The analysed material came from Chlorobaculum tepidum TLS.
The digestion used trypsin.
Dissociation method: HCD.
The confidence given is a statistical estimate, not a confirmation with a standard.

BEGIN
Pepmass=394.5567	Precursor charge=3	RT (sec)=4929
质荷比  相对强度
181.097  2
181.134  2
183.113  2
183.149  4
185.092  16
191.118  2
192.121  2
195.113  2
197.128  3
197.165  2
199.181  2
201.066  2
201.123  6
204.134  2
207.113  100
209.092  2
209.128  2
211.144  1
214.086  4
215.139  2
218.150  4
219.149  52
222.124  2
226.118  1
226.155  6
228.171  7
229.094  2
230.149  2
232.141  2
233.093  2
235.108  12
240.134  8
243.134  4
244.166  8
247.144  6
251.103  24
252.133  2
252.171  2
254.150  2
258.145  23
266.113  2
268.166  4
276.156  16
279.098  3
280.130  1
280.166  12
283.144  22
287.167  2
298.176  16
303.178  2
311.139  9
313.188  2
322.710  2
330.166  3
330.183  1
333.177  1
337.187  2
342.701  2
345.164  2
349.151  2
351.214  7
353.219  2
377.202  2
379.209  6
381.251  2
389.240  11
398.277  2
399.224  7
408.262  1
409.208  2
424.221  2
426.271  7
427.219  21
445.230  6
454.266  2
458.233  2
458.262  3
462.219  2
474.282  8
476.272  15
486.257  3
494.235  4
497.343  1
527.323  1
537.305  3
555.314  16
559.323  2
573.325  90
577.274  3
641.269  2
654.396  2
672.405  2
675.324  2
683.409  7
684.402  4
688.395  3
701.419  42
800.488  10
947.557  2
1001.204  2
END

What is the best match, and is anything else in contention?
AYFVKPSIEK
How sure: 0.99
Lower-ranked matches: none

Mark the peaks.
- internal SI-H2O, 183.11
- internal PS, 185.09
- internal SI, 201.12
- a2, 207.11
- internal IE-CO, 215.14
- internal FV-CO, 219.15
- internal KP, 226.16
- internal VK, 228.17
- b2, 235.11
- internal IE, 243.13
- internal FV, 247.14
- y2-H2O, 258.15
- y2, 276.16
- internal PSI-H2O, 280.17
- internal YF-CO, 283.14
- y5(2+), 287.17
- internal PSI, 298.18
- internal YF, 311.14
- internal KPS, 313.19
- internal SIE, 330.17
- y6-NH3(2+), 342.70
- y6(2+), 351.21
- y3, 389.24
- internal KPSI, 426.27
- internal PSIE, 427.22
- y4-H2O, 458.26
- y8(2+), 474.28
- y4, 476.27
- y5-H2O, 555.31
- y5, 573.33
- y6-H2O, 683.41
- y6, 701.42
- y7, 800.49
- y8, 947.56

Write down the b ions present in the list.
b2.

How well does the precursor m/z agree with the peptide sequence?
Taking 394.5570 as the calculated m/z, the error equals -0.8 ppm.